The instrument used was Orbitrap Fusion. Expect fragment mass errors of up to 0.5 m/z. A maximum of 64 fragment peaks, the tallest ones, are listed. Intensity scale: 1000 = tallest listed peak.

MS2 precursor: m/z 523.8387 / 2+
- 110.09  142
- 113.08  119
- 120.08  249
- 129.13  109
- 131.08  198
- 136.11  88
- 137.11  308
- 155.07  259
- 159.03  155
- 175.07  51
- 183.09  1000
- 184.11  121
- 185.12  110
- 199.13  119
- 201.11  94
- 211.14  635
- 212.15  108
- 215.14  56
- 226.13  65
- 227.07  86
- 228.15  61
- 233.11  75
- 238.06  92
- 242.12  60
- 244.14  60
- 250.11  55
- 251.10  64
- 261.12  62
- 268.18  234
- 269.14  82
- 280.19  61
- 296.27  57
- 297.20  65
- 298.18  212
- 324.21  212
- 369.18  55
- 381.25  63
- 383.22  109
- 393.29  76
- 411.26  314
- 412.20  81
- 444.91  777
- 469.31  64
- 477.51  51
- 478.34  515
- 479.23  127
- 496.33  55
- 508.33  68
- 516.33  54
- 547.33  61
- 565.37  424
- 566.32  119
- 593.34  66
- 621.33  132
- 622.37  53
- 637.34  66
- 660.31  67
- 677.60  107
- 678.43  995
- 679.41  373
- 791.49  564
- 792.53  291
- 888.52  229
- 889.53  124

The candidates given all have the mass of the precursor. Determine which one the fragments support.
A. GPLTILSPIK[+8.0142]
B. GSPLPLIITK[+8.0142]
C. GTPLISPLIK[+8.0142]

Best fit: C
In terms of matched b and y ions, the counts are 5 for A, 7 for B and 11 for C.

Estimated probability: 99%
Fragment ions:
131.08: a2+
137.11: y1-H2O+
155.07: y1+
159.03: b2+
238.06: b3-H2O+
250.11: y2-H2O+
251.10: y2-NH3+
268.18: y2+
369.18: b4+
381.25: y3+
444.91: y8++
478.34: y4+
479.23: y4+ 13C
547.33: y5-H2O+
565.37: y5+
566.32: y5+ 13C
678.43: y6+
679.41: y6+ 13C
791.49: y7+
792.53: y7+ 13C
888.52: y8+
889.53: y8+ 13C